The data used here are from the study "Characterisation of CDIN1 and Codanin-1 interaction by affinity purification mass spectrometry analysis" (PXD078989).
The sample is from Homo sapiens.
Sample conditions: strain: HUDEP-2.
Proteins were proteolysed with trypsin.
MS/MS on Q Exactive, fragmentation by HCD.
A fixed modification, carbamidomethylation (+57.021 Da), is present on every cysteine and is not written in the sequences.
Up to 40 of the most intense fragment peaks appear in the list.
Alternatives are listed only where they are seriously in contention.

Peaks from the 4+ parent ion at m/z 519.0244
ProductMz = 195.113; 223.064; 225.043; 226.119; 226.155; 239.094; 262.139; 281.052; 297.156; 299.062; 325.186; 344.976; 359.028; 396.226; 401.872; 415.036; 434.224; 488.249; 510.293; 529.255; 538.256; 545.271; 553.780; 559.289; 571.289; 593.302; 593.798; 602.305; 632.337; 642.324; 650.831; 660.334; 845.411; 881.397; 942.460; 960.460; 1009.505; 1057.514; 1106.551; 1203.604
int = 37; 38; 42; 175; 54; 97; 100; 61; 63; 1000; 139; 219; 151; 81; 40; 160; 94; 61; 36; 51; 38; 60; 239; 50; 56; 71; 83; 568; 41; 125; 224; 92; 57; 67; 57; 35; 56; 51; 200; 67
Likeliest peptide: APQVYTIPPPKEQM(diox)AKDK
Conf.: high, 85%
Modifications: dioxidation on M14 | Theoretical neutral mass: 2072.0612 Da | Backbone bonds with an ion: 10 of 17 | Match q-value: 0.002
Assignments: 602.305 [y10^2], 553.780 [y9^2], 650.831 [y11^2], 1106.551 [y9], 226.119 [internal PQ], 325.186 [internal PQV], 642.324 [b6-18], 262.139 [y2], 434.224 [y11^3], 660.334 [b6], 593.798 [y10-17^2], 396.226 [b4], 593.302 [y10-18^2], 881.397 [y7], 1203.604 [y10], 297.156 [b3], 488.249 [internal PQVY], 545.271 [y9-17^2], 1009.505 [y8], 226.155 [internal PK], 559.289 [b5], 632.337 [a6], 401.872 [y10^3], 195.113 [internal PP]